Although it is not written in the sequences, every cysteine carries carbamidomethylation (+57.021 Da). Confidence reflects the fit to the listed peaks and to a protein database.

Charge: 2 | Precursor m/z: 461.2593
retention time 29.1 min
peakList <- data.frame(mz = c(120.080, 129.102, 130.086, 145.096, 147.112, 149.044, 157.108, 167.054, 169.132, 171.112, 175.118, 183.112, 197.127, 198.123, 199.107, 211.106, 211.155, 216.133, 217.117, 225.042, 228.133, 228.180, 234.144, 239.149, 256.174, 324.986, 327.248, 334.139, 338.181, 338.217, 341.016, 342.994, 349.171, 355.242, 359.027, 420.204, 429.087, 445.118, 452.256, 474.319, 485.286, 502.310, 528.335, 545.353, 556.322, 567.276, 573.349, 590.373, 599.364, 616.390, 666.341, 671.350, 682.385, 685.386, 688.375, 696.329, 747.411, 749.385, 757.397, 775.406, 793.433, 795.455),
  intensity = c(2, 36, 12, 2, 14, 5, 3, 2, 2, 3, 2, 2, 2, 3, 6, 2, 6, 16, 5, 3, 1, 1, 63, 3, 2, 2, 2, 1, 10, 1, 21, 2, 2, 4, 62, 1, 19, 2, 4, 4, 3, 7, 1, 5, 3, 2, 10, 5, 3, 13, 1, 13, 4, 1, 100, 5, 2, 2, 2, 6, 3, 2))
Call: RVVFADSK
Posterior probability: 0.99
Other possibilities: none
Precursor error: -4.2 ppm
Explained intensity: 62%
Cleavages seen: 6 of 7
Source protein: Protein phosphatase 1 regulatory subunit 3C (PPP1R3C, Q9UQK1)
Residues: 84-91
Species: Homo sapiens
Precursor neutral mass: 920.504 Da
Fragment annotation:
147.112	y1
234.144	y2
349.171	y3
420.204	y4
567.276	y5
666.341	y6
256.174	b2
355.242	b3
502.310	b4
573.349	b5
688.375	b6
775.406	b7
129.102	y1-H2O
130.086	y1-NH3
216.133	y2-H2O
217.117	y2-NH3
747.411	y7-H2O
239.149	b2-NH3
338.217	b3-NH3
485.286	b4-NH3
556.322	b5-NH3
671.350	b6-NH3
757.397	b7-H2O
228.180	a2
327.248	a3
474.319	a4
545.353	a5
452.256	p-H2O²⁺
334.139	internal-FAD
120.080	immonium F

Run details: The sample material stems from Homo sapiens. The protein sample was treated with trypsin for digestion. The technique used to fragment the peptides was HCD.